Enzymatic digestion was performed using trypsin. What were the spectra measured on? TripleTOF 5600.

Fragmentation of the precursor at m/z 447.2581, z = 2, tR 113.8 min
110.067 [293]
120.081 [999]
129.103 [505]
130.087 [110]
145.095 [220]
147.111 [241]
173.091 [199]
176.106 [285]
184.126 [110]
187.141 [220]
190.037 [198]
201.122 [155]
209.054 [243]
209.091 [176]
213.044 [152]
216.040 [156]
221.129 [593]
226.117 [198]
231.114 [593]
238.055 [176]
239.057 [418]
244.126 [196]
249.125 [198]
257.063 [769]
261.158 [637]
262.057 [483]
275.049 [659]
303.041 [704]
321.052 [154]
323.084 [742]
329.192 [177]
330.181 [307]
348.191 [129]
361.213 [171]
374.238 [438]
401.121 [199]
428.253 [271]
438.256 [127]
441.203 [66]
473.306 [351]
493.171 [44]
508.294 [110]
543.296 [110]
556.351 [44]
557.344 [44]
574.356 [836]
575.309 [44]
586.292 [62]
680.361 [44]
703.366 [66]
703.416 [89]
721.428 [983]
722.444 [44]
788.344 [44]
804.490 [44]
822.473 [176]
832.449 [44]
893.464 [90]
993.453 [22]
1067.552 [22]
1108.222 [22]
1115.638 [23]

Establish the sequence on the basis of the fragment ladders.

The precursor ion at m/z 447.2581 carries charge 2+, so its neutral mass is 892.502 Da.

Beginning at water plus a proton (19.018), read the y ions from the C-terminus:
y1 147.111: +128.093 = K
y2 261.158: +114.047 = N
y3 374.238: +113.080 = L/I
y4 473.306: +99.068 = V
y5 574.356: +101.050 = T
y6 721.428: +147.072 = F
y7 822.473: +101.045 = T
Between the last y ion and the whole peptide (MH+): 71.04 = A

The match is the peptide ATFTVINK. Its calculated mass is 892.502 Da. The mass differences alone cannot distinguish L from I.

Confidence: very high, 99%
Peak annotations:
- imm. F, 120.081
- y1-H2O, 129.103
- y1-NH3, 130.087
- a2, 145.095
- y1, 147.111
- b2, 173.091
- y2-NH3, 244.126
- y2, 261.158
- internal-FTV-H2O, 330.181
- internal-FTV, 348.191
- y6²⁺, 361.213
- y3, 374.238
- precursor-H2O²⁺, 438.256
- y4, 473.306
- y5-H2O, 556.351
- y5, 574.356
- y6-H2O, 703.416
- y6, 721.428
- y7, 822.473